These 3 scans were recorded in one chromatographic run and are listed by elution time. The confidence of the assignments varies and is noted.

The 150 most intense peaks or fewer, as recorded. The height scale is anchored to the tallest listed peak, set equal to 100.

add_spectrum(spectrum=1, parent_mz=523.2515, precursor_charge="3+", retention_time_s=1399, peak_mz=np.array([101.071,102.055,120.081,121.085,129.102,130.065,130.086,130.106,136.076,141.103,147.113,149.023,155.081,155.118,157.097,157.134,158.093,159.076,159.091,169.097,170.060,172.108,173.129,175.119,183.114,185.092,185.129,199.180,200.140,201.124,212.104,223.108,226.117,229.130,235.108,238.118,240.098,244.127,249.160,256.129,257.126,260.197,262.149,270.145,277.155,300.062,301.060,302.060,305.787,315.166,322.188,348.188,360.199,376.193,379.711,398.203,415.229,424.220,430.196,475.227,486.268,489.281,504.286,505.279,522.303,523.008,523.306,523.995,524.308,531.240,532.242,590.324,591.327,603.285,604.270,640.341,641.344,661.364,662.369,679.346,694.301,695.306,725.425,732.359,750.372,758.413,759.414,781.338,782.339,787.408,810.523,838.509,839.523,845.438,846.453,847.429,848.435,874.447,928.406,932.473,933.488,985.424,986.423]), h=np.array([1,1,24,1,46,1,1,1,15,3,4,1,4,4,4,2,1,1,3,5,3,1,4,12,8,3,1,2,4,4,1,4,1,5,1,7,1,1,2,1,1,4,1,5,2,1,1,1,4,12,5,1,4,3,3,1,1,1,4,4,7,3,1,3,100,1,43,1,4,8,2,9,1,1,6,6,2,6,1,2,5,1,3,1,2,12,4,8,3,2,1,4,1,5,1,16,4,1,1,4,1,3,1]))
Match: KTGQAPGFSYTDAN[Ammonia-loss]K (more likely than not)
Measured neutral mass: 1566.733 Da
Fragment annotation: y1 at 147.11 | y2 at 244.13 | y3 at 315.17 | y4 at 430.20 | y5 at 531.24 | y6 at 694.30 | y7 at 781.34 | y8 at 928.41 | y9 at 985.42 | b4 at 415.23 | b5 at 486.27 | b7 at 640.34 | b8 at 787.41 | b9 at 874.45 | y1-H2O at 129.10 | y1-NH3 at 130.09 | y2-H2O at 226.12 | b3-NH3 at 270.15 | b4-NH3 at 398.20 | a8 at 759.41 | int GQA at 257.13 | imm Q at 101.07 | imm F at 120.08 | imm Y at 136.08 | imm F M+1 at 121.09 | y1-H2O M+1 at 130.11 | y5 M+1 at 532.24 | b7 M+1 at 641.34 | y6 M+1 at 695.31 | y7 M+1 at 782.34 | y9 M+1 at 986.42

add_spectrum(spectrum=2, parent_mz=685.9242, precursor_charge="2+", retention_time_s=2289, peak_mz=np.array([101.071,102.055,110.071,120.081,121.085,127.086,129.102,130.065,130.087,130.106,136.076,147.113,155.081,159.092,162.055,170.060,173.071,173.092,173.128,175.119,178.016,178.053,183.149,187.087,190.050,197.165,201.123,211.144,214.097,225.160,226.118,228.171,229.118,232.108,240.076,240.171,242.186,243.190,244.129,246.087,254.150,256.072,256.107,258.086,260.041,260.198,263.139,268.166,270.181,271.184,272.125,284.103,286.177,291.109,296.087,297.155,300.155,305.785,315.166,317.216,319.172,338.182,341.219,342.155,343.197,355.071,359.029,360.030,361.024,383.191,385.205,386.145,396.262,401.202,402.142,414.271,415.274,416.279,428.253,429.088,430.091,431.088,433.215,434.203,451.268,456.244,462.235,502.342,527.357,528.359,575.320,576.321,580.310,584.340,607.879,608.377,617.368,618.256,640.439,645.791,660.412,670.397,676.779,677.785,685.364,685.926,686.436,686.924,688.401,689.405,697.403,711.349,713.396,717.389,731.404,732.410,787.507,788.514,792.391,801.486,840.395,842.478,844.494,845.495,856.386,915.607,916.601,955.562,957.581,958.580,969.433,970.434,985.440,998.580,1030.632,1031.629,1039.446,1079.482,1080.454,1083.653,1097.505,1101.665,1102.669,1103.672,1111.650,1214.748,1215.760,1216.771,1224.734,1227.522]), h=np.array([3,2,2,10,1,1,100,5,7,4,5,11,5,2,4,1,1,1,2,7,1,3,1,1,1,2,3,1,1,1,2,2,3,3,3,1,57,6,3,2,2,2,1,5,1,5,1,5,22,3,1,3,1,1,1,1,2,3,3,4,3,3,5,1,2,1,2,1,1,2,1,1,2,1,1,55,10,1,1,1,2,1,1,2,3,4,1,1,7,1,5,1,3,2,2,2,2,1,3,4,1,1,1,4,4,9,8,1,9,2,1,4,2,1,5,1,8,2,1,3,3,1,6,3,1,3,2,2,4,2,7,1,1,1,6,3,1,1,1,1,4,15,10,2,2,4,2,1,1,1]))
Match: [Carbamidomethyl]-VLADKFIIPGLK (highly likely)
Calculated monoisotopic mass: 1369.8333 Da; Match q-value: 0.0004; Measured neutral mass: 1369.834 Da
Fragment annotation: y1 at 147.11 | y2 at 260.20 | y3 at 317.22 | y4 at 414.27 | y5 at 527.36 | y6 at 640.44 | y7 at 787.51 | y8 at 915.61 | y9 at 1030.63 | y10 at 1101.67 | y11 at 1214.75 | y11^2 at 607.88 | b2 at 270.18 | b3 at 341.22 | b4 at 456.24 | b5 at 584.34 | b6 at 731.40 | b7 at 844.49 | b8 at 957.58 | b10 at 1111.65 | b11 at 1224.73 | y1-NH3 at 130.09 | y4-H2O at 396.26 | y10-H2O at 1083.65 | b6-H2O at 713.40 | a1 at 129.10 | a2 at 242.19 | a4 at 428.25 | precursor^2 at 685.93 | int PG-CO at 127.09 | int PG at 155.08 | int IP-CO at 183.15 | int IP at 211.14 | int DK at 244.13 | int IPG at 268.17 | int LAD at 300.16 | int ADK at 315.17 | int ADKF at 462.24 | int KFII at 502.34 | imm F at 120.08 | imm F M+1 at 121.09 | a1 M+1 at 130.11 | a2 M+1 at 243.19 | b2 M+1 at 271.18 | y4 M+1 at 415.27 | y4 M+2 at 416.28 | y5 M+1 at 528.36 | y11^2 M+1 at 608.38 | b6 M+1 at 732.41 | y7 M+1 at 788.51 | b7 M+1 at 845.50 | b8 M+1 at 958.58 | y9 M+1 at 1031.63 | y10 M+1 at 1102.67 | y10 M+2 at 1103.67 | y11 M+1 at 1215.76 | y11 M+2 at 1216.77

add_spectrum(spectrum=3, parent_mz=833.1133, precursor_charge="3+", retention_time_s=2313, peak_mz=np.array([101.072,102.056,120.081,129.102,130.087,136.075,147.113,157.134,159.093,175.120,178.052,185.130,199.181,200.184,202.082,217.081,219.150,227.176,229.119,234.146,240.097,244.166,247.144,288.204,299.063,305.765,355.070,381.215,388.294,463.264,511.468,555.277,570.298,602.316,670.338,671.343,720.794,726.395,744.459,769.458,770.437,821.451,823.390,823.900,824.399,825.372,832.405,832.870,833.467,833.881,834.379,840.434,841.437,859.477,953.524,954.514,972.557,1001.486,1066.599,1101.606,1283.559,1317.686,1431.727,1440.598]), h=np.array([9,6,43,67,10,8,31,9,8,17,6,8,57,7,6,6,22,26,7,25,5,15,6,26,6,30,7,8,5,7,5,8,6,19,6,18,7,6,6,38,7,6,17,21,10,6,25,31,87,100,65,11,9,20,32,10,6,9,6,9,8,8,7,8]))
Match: FVASHIANILNSEELDIQDLKK (almost certain)
Calculated monoisotopic mass: 2496.3224 Da; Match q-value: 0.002; Measured neutral mass: 2496.318 Da
Fragment annotation: y1 at 147.11 | y3 at 388.29 | y6 at 744.46 | y7 at 859.48 | y8 at 972.56 | y9 at 1101.61 | y11 at 1317.69 | y12 at 1431.73 | b2 at 247.14 | b7 at 726.40 | b8 at 840.43 | b9 at 953.52 | b10 at 1066.60 | y1-H2O at 129.10 | y1-NH3 at 130.09 | a2 at 219.15 | imm Q at 101.07 | imm E at 102.06 | imm F at 120.08 | b8 M+1 at 841.44

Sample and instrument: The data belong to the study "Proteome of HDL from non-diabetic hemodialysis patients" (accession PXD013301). Taxon: Homo sapiens. The study characterises the protein composition of HDL particles isolated from plasma of non-diabetic hemodialysis patients and compares it with HDL from healthy potential kidney donors. Label-free quantification identifies HDL proteins that are more or less abundant in hemodialysis patients. Sample details: material: HDL from plasma; clinical group: hemodialysis, non-diabetic. Protein digestion was performed with trypsin. Tandem mass spectra were obtained on Q Exactive.